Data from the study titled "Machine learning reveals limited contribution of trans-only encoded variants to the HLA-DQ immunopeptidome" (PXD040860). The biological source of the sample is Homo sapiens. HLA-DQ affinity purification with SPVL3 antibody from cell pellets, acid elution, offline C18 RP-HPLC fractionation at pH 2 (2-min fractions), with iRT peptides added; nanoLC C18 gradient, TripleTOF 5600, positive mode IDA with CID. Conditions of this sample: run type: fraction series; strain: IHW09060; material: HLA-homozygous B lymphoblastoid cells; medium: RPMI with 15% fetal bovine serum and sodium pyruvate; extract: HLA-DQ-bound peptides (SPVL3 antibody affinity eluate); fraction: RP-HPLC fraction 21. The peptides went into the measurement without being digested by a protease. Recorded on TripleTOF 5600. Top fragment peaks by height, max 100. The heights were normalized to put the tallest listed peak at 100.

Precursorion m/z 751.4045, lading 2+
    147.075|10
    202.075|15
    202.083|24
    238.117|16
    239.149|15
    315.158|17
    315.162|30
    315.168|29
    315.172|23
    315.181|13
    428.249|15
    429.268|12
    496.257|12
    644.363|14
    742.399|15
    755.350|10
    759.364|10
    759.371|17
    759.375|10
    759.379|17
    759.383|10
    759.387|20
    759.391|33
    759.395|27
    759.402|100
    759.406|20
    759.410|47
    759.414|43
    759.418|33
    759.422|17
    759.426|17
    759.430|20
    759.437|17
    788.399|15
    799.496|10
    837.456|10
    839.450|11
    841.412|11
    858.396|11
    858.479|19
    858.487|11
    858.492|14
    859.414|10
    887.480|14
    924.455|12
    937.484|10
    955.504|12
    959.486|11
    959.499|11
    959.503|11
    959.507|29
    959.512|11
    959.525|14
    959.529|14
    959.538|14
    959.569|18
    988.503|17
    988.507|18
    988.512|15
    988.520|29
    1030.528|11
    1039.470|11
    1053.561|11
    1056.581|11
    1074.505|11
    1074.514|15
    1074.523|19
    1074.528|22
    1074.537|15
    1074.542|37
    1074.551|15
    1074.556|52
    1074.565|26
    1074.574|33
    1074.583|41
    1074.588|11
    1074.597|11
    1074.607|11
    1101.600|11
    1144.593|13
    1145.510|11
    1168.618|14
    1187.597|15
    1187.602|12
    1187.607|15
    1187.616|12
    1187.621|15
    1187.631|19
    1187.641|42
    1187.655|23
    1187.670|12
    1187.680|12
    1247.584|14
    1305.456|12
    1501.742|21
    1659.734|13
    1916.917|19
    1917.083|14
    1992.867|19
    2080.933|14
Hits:
* NSLLDTVPVRSSVD | high
Monoisotopic mass: 1500.7784 Da | Error: +10.7 ppm | Cleavages seen: 6 of 13 | Species: Homo sapiens | Neutral mass: 1500.794 Da
Fragment ions:
y7+	759.402
y8+	858.479
y9+	959.512
y10+	1074.542
y11+	1187.631
b2+	202.083
b3+	315.168
b4+	428.249
precursor-H2O++	742.399